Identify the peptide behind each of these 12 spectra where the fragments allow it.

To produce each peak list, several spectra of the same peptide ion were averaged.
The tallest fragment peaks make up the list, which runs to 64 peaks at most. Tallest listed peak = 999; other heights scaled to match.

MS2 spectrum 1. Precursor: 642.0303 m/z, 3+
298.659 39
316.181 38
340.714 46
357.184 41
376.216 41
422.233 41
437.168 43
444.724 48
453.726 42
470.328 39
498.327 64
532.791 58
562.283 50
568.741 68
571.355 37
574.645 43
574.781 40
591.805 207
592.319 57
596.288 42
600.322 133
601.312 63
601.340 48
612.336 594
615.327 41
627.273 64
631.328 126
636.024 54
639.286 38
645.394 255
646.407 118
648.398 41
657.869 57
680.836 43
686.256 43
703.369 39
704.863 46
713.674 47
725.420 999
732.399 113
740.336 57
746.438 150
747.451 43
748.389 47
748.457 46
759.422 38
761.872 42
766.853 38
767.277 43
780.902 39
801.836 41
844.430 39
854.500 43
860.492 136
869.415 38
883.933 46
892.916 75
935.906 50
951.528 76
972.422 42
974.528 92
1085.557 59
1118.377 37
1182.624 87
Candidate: RLNLDIPQNNTFLLPR [0.90]
Mods: none | Matched intensity: 61%
Peak assignments: 422.233: y7-NH3^2, 498.327: y4, 532.791: b9^2, 591.805: y10-NH3^2, 600.322: y10^2, 612.336: b5, 631.328: b11-H2O^2, 636.024: prec-H2O^3, 645.394: y5, 646.407: y5 iso1, 704.863: b12-H2O^2, 725.420: b6, 746.438: y6, 747.451: y6 iso1, 761.872: b13-NH3^2, 860.492: y7, 974.528: y8, 1085.557: y9-NH3, 1182.624: y10-NH3

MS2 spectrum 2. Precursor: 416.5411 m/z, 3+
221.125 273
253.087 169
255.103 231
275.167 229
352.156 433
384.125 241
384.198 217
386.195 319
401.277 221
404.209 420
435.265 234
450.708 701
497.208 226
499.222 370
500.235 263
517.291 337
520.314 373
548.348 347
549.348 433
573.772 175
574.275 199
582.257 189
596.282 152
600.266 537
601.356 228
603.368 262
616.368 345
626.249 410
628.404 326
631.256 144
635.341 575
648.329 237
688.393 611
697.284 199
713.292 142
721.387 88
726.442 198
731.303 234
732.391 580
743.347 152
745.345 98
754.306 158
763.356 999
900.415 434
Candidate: TFVHDMLEAGK [0.99]
Mods: none | Matched intensity: 54%
Peak assignments: 221.125: a2, 253.087: internal HD, 275.167: y3, 352.156: internal VHD, 384.125: internal HDM, 384.198: internal FVH, 386.195: y4-H2O, 404.209: y4, 450.708: y8^2, 497.208: internal HDML, 499.222: internal FVHD, 500.235: y9^2, 517.291: y5, 573.772: y10^2, 574.275: y10^2 iso1, 582.257: b5-H2O, 600.266: b5, 648.329: y6, 713.292: b6-H2O, 731.303: b6, 745.345: y7-H2O, 763.356: y7, 900.415: y8

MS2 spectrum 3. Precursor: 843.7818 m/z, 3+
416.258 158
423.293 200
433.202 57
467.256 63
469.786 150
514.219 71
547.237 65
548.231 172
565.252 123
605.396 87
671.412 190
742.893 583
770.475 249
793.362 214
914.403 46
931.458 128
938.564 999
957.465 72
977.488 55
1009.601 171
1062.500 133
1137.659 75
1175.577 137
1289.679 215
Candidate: SYSNLLDLATGAADQAPAVAALGALR [0.90]
Mods: none | Matched intensity: 58%
Peak assignments: 416.258: y4, 469.786: y10^2, 548.231: b5-NH3, 565.252: b5, 671.412: y7, 770.475: y8, 793.362: b7, 938.564: y10, 977.488: b9, 1009.601: y11, 1137.659: y12

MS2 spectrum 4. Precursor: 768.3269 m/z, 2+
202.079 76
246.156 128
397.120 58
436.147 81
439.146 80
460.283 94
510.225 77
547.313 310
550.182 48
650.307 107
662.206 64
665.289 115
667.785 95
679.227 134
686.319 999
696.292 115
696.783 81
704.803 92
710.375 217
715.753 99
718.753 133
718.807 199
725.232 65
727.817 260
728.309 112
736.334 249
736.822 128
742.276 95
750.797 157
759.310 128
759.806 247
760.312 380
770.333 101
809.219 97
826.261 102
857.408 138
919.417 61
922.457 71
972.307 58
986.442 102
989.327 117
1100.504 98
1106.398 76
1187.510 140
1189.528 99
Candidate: SGGM[Oxidation]SNEM[Oxidation]YSTIAR [0.99]
Mods: oxidation on M4 and oxidation on M8 | Matched intensity: 48%
Peak assignments: 202.079: b3, 246.156: y2, 436.147: b5, 460.283: y4, 547.313: y5, 550.182: b6, 662.206: b7-NH3, 667.785: y11^2, 679.227: b7, 696.292: y12^2, 696.783: y12^2 iso1, 710.375: y6, 759.310: prec-H2O^2, 759.806: prec-NH3^2, 760.312: prec-NH3^2 iso1, 809.219: b8-NH3, 826.261: b8, 857.408: y7, 922.457: y8-CH4SO, 972.307: b9-NH3, 986.442: y8, 989.327: b9, 1100.504: y9, 1187.510: y10

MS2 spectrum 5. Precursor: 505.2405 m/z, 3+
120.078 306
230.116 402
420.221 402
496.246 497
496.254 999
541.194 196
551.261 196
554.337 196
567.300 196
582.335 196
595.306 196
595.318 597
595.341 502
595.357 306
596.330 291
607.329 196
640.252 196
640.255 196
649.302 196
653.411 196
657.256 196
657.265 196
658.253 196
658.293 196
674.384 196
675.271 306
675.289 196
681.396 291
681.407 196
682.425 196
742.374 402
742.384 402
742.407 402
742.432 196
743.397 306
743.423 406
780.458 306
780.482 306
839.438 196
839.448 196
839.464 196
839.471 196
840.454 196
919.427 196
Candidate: TDWSNAPFVASYR [0.90]
Mods: none | Matched intensity: 34%
Peak assignments: 120.078: immonium F, 420.221: y7^2, 496.254: y4, 595.318: y5, 596.330: y5 iso1, 657.265: b6-H2O, 658.253: b6-NH3, 675.271: b6, 742.384: y6, 743.397: y6 iso1, 839.438: y7

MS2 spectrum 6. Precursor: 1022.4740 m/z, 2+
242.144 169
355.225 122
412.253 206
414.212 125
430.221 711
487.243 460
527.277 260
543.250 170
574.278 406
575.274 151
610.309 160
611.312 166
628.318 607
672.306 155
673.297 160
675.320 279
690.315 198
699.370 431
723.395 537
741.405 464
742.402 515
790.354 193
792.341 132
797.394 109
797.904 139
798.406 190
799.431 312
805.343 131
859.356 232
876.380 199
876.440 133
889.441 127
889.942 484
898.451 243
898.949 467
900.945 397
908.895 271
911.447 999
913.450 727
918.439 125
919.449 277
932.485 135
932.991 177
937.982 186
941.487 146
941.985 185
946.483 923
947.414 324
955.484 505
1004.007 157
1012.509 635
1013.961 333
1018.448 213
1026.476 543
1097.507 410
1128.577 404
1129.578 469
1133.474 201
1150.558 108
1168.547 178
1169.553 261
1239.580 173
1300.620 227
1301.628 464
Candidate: QVWEFDAAADPDPAVDAAR [0.98]
Mods: none | Matched intensity: 26%
Peak assignments: 414.212: b3, 543.250: b4, 672.306: b5-H2O, 673.297: b5-NH3, 690.315: b5, 699.370: y7, 805.343: b6, 859.356: b7-NH3, 876.380: b7, 908.895: y17^2, 911.447: y9, 947.414: b8, 1018.448: b9, 1026.476: y10, 1097.507: y11, 1133.474: b10, 1168.547: y12, 1239.580: y13

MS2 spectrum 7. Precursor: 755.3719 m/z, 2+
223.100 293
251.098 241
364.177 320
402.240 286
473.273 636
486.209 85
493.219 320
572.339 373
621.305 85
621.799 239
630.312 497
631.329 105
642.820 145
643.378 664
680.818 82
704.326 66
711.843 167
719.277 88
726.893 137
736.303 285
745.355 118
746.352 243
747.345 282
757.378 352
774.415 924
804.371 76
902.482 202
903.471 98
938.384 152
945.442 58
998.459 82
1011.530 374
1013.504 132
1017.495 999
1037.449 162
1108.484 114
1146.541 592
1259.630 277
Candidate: SYLEN[Deamidated]QMAVALGGR [0.70]; else SYLENQ[Deamidated]MAVALGGR [0.30]
Peak assignments (best match): 223.100: a2, 251.098: b2, 364.177: b3, 402.240: y4, 473.273: y5, 486.209: internal LEN[Deamidated]Q, 493.219: b4, 572.339: y6, 621.305: y12-H2O^2, 621.799: y12-NH3^2, 630.312: y12^2, 643.378: y7, 711.843: y13^2, 719.277: b6-NH3, 736.303: b6, 746.352: prec-H2O^2, 757.378: y8-NH3, 774.415: y8, 902.482: y9, 903.471: y9 iso1, 938.384: b8, 1017.495: y10, 1037.449: b9, 1108.484: b10, 1146.541: y11, 1259.630: y12

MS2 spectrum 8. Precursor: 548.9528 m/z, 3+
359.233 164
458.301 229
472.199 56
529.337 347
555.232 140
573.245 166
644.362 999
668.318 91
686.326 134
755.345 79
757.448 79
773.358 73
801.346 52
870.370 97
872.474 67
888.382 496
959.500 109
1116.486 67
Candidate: SPGETTLSDIDAVLAR [0.99]
Mods: none | Matched intensity: 98%
Peak assignments: 359.233: y3, 458.301: y4, 472.199: b5, 529.337: y5, 555.232: b6-H2O, 573.245: b6, 644.362: y6, 668.318: b7-H2O, 686.326: b7, 755.345: b8-H2O, 757.448: y7, 773.358: b8, 870.370: b9-H2O, 872.474: y8, 888.382: b9, 959.500: y9, 1116.486: b11

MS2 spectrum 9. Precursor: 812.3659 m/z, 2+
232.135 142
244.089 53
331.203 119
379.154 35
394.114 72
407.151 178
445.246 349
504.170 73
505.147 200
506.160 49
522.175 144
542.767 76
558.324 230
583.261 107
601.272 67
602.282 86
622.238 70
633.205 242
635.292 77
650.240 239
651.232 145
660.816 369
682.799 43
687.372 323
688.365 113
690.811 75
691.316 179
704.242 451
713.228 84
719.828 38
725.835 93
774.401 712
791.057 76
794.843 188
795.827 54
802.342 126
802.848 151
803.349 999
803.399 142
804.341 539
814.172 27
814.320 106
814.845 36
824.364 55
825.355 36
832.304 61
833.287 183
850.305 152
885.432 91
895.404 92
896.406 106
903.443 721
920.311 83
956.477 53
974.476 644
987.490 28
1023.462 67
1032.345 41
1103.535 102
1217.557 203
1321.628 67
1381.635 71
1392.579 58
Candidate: QDYDQAESELNVGR [0.99]
Mods: none | Matched intensity: 69%
Peak assignments: 232.135: y2, 244.089: b2, 331.203: y3, 379.154: a3, 394.114: internal DYD, 407.151: b3, 445.246: y4, 504.170: b4-H2O, 505.147: b4-NH3, 522.175: b4, 542.767: y10-H2O^2, 558.324: y5, 622.238: a5, 633.205: b5-NH3, 650.240: b5, 651.232: b5 iso1, 687.372: y6, 688.365: y6 iso1, 690.811: y12^2, 704.242: b6-NH3, 774.401: y7, 803.349: prec-H2O^2, 832.304: b7-H2O, 833.287: b7-NH3, 850.305: b7, 885.432: y8-H2O, 903.443: y8, 920.311: b8-NH3, 956.477: y9-H2O, 974.476: y9, 1217.557: y11, 1392.579: b12

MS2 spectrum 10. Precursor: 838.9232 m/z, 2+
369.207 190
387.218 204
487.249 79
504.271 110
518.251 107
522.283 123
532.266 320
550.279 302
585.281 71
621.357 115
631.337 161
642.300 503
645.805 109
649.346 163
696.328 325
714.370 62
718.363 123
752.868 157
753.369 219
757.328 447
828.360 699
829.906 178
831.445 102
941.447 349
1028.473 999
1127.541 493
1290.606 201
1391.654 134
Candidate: TALTYVSLADGSWHR [0.99]
Mods: none | Matched intensity: 95%
Peak assignments: 369.207: b4-H2O, 387.218: b4, 522.283: a5, 532.266: b5-H2O, 550.279: b5, 585.281: y4, 621.357: a6, 631.337: b6-H2O, 642.300: y5, 645.805: y11^2, 649.346: b6, 696.328: y12^2, 718.363: b7-H2O, 752.868: y13^2, 753.369: y13^2 iso1, 757.328: y6, 828.360: y7, 829.906: prec-H2O^2, 831.445: b8-H2O, 941.447: y8, 1028.473: y9, 1127.541: y10, 1290.606: y11, 1391.654: y12

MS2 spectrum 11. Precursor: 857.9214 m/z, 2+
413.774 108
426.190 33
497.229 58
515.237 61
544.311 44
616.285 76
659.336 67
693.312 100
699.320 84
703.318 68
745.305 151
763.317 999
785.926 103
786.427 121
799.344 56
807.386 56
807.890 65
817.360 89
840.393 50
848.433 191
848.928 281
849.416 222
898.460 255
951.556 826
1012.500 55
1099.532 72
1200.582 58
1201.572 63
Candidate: TPASSATSNPAADQIQR [0.90]
Mods: none | Matched intensity: 27%
Peak assignments: 426.190: b5-H2O, 497.229: b6-H2O, 515.237: b6, 544.311: y4, 616.285: b7, 659.336: y5, 703.318: b8, 799.344: b9-H2O, 807.386: y16^2, 807.890: y16^2 iso1, 817.360: b9, 898.460: y8, 1012.500: y9, 1099.532: y10, 1200.582: y11, 1201.572: y11 iso1

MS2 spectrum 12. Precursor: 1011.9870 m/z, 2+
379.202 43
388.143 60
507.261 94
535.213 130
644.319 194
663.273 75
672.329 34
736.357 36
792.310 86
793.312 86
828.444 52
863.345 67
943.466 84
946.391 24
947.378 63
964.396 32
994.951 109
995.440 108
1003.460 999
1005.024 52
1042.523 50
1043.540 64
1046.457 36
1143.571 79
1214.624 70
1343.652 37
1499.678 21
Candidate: QFEFQEATVDAIHQGFR [0.99]
Mods: none | Matched intensity: 86%
Peak assignments: 379.202: y3, 388.143: b3-NH3, 507.261: y4, 535.213: b4-NH3, 644.319: y5, 663.273: b5-NH3, 672.329: y12^2, 736.357: y13^2, 792.310: b6-NH3, 793.312: b6-NH3 iso1, 828.444: y7, 863.345: b7-NH3, 943.466: y8, 964.396: b8-NH3, 1003.460: prec-NH3^2, 1042.523: y9, 1043.540: y9 iso1, 1143.571: y10, 1214.624: y11, 1343.652: y12, 1499.678: b13-NH3

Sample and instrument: The specimen is from Zea mays. Tandem mass spectra were obtained by CID.